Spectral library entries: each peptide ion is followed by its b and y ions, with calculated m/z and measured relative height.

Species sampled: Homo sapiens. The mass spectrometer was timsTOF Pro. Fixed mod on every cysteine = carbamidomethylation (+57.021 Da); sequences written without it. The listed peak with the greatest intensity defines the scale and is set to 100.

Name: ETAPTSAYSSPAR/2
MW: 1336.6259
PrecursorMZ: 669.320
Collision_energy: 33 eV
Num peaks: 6
302.1347 100 b3
680.3362 83 y6
751.3734 51 y7
838.4053 84 y8
1036.5059 51 y10
1107.5430 30 y11

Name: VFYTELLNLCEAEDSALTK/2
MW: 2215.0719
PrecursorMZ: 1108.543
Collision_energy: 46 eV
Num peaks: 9
432.2816 91 y4
519.3137 75 y5
640.2977 100 b5
834.4203 63 y8
866.4658 61 b7
980.5088 9 b8
1093.5928 80 b9
1236.5776 23 y11
1350.6206 45 y12

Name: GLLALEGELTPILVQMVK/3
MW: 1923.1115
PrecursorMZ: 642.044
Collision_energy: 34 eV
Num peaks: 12
464.2884 100 y8++
468.3181 48 b5
505.2803 30 y4
514.8123 78 y9++
654.3821 50 b7
717.4327 62 y6
783.4247 91 b8
830.5168 46 y7
896.5088 51 b9
927.5696 25 y8
1028.6173 72 y9
1141.7013 47 y10

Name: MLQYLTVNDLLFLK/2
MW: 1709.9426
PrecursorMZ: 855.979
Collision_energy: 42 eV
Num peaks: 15
373.1904 100 b3
407.2653 21 y3
520.3494 34 y4
536.2537 54 b4
633.4334 27 y5
649.3378 25 b5
748.4603 43 y6
750.3855 18 b6
849.4539 18 b7
862.5033 49 y7
961.5717 41 y8
1062.6194 44 y9
1078.5238 21 b9
1175.7035 50 y10
1338.7667 3 y11

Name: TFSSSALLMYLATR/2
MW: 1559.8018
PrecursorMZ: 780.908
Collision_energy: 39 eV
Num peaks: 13
423.1874 100 b4
460.2878 55 y4
510.2195 5 b5
623.3511 62 y5
694.3406 13 b7
754.3916 60 y6
807.4247 41 b8
867.4757 35 y7
938.4652 84 b9
980.5598 42 y8
1051.5969 59 y9
1138.6289 40 y10
1312.6930 25 y12

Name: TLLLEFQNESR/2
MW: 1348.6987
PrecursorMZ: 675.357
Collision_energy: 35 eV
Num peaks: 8
328.2231 31 b3
391.1936 62 y3
505.2365 72 y4
633.2951 70 y5
780.3635 60 y6
909.4061 78 y7
1022.4902 44 y8
1135.5742 100 y9

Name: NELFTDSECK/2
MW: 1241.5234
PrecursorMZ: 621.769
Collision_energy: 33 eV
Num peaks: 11
244.0928 49 b2
307.1435 43 y2
357.1768 100 b3
436.1860 42 y3
523.2181 80 y4
638.2450 30 y5
739.2927 44 y6
886.3611 47 y7
936.3945 37 b8
999.4452 49 y8
1128.4878 40 y9

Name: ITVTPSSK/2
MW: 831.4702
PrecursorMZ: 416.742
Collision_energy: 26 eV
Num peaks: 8
215.1390 60 b2
234.1448 97 y2
321.1768 57 y3
418.2296 100 y4
519.2773 88 y5
599.3399 79 b6
618.3457 55 y6
719.3934 72 y7

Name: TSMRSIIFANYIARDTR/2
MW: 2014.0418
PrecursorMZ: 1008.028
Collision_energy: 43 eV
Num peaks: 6
391.1936 21 y3
618.3318 9 y5
789.4287 16 b7
1007.5342 100 b9
1008.5221 20 y8
1079.5592 11 y9

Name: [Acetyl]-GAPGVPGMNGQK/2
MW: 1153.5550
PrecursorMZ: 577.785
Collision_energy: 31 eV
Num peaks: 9
275.1714 54 y2
332.1928 24 y3
577.2762 100 y5
578.2933 47 b7
709.3338 36 b8
731.3505 27 y7
823.3767 28 b9
880.3982 31 b10
1008.4567 26 b11

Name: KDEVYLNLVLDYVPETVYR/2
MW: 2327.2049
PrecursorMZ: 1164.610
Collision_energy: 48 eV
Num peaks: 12
338.1823 50 y2
472.2402 97 b4
538.2984 100 y4
635.3035 76 b5
667.3409 50 y5
748.3876 64 b6
764.3937 78 y6
975.5146 9 b8
1026.5255 9 y8
1074.5830 51 b9
1187.6670 55 b10
1254.6365 27 y10

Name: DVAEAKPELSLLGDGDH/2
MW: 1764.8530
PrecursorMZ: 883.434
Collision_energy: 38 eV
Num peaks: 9
286.1397 48 b3
328.1252 59 y3
443.1521 24 y4
500.1736 100 y5
614.3144 91 b6
726.3417 95 y7
926.4578 84 y9
1055.5004 18 y10
1152.5531 71 y11

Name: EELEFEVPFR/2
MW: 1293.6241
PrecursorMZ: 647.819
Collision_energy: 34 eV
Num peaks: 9
259.0925 20 b2
372.1765 38 b3
419.2401 100 y3
518.3085 69 y4
647.3511 36 y5
648.2875 50 b5
794.4196 51 y6
923.4622 51 y7
1036.5463 32 y8